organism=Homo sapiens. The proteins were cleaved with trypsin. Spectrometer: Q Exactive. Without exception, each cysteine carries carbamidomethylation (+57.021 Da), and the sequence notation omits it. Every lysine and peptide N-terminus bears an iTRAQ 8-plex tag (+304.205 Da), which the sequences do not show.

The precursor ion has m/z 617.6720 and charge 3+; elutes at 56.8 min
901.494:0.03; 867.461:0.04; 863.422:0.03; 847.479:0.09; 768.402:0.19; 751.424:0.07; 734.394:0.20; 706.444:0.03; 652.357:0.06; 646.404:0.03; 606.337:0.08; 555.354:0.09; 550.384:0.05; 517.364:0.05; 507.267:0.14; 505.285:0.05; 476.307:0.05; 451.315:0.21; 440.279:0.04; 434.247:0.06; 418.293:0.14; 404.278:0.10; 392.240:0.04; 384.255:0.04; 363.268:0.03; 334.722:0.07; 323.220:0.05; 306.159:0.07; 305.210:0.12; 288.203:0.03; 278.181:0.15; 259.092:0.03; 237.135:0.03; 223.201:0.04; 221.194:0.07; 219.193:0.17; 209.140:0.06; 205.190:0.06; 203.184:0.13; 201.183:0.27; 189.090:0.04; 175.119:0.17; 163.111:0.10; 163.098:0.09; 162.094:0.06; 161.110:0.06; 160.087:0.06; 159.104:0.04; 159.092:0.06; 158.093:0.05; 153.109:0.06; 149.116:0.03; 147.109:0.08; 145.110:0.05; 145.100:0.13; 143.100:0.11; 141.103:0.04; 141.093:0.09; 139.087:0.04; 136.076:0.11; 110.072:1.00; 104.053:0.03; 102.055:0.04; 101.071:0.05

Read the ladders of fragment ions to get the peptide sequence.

For the precursor at m/z 617.6720 in charge state 3+, the neutral mass is 1849.994 Da.

y ions in order from the C-terminus, measured from water plus a proton (19.018):
y1 175.119: +156.101 = R
y? 768.402: +593.283 = a stretch that the mass alone does not identify
y? 867.461: +99.059 = V
Going from the last y ion to the whole peptide (MH+): 983.54 = a stretch that the mass alone does not identify

b series | from N-terminus | start H+ (1.007):
b1 392.240: +391.233 = S with the terminal +304.21
b2 507.267: +115.027 = D
b3 606.337: +99.070 = V
b4 734.394: +128.057 = Q
b5 847.479: +113.085 = L/I

The complement of y 867.461 lies 137.07 from b 847.479: H

Sequence with mass gaps: SDVQLHV(593.283 Da)R. L = Leu or Ile.

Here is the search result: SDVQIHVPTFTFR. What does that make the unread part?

The gap of 593.283 is PTFTF, calculated 593.285.
Peptide mass: 1849.999 Da (calculated).

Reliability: almost certain
What each peak is: 101.071: imm. Q; 110.072: imm. H; 158.093: y1-NH3; 175.119: y1; 305.210: cleaved tag; 392.240: b1; 434.247: y7++; 507.267: b2; 606.337: b3; 734.394: b4; 768.402: y6; 847.479: b5; 867.461: y7